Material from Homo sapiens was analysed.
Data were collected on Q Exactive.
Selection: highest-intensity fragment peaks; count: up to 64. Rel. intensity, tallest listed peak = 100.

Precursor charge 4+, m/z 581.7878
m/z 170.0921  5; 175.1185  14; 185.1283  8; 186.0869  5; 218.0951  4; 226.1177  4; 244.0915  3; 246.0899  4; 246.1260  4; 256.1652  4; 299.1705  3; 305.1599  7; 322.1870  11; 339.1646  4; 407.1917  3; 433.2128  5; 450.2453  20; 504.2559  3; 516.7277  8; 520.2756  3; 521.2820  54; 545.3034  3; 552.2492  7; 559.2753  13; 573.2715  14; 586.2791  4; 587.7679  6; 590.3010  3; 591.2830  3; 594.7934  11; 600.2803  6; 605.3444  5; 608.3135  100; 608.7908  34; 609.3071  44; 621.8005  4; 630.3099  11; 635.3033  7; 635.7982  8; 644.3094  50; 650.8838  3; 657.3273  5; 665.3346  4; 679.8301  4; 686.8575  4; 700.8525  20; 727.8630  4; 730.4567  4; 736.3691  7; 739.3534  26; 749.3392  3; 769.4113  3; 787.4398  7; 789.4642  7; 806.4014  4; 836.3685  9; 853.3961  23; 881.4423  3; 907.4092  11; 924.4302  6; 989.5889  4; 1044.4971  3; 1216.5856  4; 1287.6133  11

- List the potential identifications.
  DKYLHTNC[Carbamidomethyl]LAALANMSAQFR
Confidence: secure

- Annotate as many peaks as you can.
  y1 at 175.12, y2 at 322.19, y3 at 450.25, y4 at 521.28, y5 at 608.31, y6 at 739.35, y7 at 853.40, y8 at 924.43, y11²⁺ at 590.30, b3 at 407.19, b4 at 520.28, b5 at 657.33, b8²⁺ at 516.73, b9²⁺ at 573.27, b10 at 1216.59, b10²⁺ at 608.79, b11 at 1287.61, b11²⁺ at 644.31, b12²⁺ at 700.85, b13²⁺ at 736.37, y2-NH3 at 305.16, y4-NH3 at 504.26, y5-NH3 at 591.28, y7-NH3 at 836.37, y8-NH3 at 907.41, b2-H2O at 226.12, b10-NH3²⁺ at 600.28, b11-H2O²⁺ at 635.30, b11-NH3²⁺ at 635.80, b13-NH3²⁺ at 727.86, int. LA at 185.13, int. AN at 186.09, int. NM-CO at 218.10, int. NM at 246.09, int. LAA at 256.17, int. LAN at 299.17, y5 13C at 609.31